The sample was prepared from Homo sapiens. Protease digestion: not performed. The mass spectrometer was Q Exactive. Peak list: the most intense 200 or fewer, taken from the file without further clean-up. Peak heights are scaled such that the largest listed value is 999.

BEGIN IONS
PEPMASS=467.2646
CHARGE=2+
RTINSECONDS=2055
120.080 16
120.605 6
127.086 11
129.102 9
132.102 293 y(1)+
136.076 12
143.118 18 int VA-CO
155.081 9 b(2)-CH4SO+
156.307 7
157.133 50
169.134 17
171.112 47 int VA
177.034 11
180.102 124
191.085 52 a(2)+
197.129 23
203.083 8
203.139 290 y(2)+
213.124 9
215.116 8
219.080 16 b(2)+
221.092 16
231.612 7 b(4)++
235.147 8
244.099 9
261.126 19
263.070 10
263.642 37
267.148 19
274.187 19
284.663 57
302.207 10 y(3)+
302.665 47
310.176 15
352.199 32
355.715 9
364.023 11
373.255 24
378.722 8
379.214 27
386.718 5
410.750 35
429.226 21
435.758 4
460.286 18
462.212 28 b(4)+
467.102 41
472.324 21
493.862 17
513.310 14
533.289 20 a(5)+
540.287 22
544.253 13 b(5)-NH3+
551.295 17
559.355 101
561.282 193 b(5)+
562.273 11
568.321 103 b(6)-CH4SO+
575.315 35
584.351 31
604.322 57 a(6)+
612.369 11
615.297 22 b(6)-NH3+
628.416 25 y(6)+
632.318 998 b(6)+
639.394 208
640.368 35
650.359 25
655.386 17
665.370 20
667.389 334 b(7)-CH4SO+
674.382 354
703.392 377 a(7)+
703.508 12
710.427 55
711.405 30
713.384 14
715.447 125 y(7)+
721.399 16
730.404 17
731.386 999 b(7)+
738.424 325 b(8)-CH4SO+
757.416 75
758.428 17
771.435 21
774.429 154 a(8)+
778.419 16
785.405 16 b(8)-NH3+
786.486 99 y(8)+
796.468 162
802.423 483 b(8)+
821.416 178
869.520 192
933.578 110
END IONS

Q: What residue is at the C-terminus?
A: Leucine or isoleucine [L/I].

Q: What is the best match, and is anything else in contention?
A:
#1 M[Oxidation]ASRVAVAL, 0.99

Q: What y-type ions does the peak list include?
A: y1, y2, y3, y6, y7 and y8.

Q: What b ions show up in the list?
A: b2, b4, b5, b6, b7 and b8.